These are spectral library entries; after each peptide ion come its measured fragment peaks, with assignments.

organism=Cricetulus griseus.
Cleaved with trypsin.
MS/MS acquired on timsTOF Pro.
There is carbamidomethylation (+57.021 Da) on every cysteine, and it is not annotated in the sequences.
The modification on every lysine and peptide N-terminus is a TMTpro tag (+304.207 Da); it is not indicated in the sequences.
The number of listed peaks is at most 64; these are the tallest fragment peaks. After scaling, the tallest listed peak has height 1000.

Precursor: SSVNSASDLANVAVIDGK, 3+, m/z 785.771
[139.060, 40]
[141.089, 84]
[156.077, 34]
[159.102, 35]
[174.097, 26]
[184.071, 78]
[185.170, 41]
[186.112, 70]
[201.119, 53]
[253.243, 512]
[255.250, 544]
[257.258, 670]
[261.268, 1000]
[265.282, 765]
[285.158, 113]
[305.216, 28] = tag ion
[313.124, 125]
[315.144, 36]
[333.084, 41]
[337.106, 45]
[341.216, 26]
[345.263, 28]
[381.215, 94]
[390.217, 27]
[390.720, 38]
[392.240, 30] = b1
[403.237, 31]
[451.323, 62] = y1
[475.192, 27]
[508.340, 211] = y2
[509.252, 45]
[578.346, 213] = b3
[618.825, 82]
[623.366, 427] = y3
[692.388, 198] = b4
[736.450, 469] = y4
[752.422, 86]
[752.901, 26]
[761.407, 79] = b5-H2O
[778.946, 25]
[779.417, 112] = b5
[781.430, 25]
[814.428, 38]
[822.460, 33] = a6
[832.456, 147] = y14++
[835.519, 274] = y5
[850.459, 283] = b6
[906.557, 208] = y6
[928.598, 26]
[937.496, 128] = b7
[957.577, 64]
[1034.515, 188] = b8-H2O
[1052.518, 555] = b8
[1119.671, 39] = y8
[1165.601, 187] = b9
[1218.628, 54] = b10-H2O
[1350.669, 65] = b11
[1403.752, 57]
[1432.732, 70] = b12-NH3
[1449.746, 383] = b12
[1475.799, 75]
[1584.890, 29]
[1669.875, 28]
[2202.215, 25]
Reliability: 0.99